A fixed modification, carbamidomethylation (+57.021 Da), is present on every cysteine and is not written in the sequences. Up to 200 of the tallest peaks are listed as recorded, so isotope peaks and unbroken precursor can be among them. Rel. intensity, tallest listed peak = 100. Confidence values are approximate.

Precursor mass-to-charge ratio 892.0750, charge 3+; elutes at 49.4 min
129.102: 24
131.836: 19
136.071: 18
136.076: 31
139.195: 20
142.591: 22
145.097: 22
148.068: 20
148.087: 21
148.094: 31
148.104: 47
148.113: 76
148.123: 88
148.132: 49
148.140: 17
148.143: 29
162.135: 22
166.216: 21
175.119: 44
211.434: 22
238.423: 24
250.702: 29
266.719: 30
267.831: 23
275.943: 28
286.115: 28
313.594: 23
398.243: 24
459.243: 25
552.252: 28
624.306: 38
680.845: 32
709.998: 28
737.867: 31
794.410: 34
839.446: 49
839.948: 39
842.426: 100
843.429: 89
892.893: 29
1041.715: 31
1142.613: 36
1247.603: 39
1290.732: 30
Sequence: GTENEDFM(+15.99)FLNLGPNHPSAHGAFR
Match confidence: highly likely, 90%
Formula: C117H168N34O37S
Calculated mass: 2673.2030 Da
Backbone bonds with an ion: 6 of 23
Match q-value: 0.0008
Protein match: NADH-quinone oxidoreductase subunit C/D (nuoC, Q8XCW9)
Residues: 209-232
Organism: Escherichia coli
Precursor neutral mass: 2673.203 Da
Fragment assignments: 842.426 is y8, 843.429 is y8 isotope, 175.119 is y1, 1247.603 is y12, 624.306 is y12(2+), 794.410 is y15(2+), 680.845 is y13(2+), 737.867 is y14(2+)

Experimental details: The sample was prepared from Escherichia coli. Recorded for this sample: run type: fraction series; strain: K12; material: cells; treatment: photo-leucine labelling and in-cell UV crosslinking; dose: 0.75 mM photo-leucine; time: 22 h growth; medium: M9 minimal medium with 0.2% glucose; extract: membrane fraction, crosslinked peptides enriched by SCX and SEC; fraction: SCX20_SEC10. Enzyme: trypsin. The peptides were measured on Orbitrap Fusion Lumos.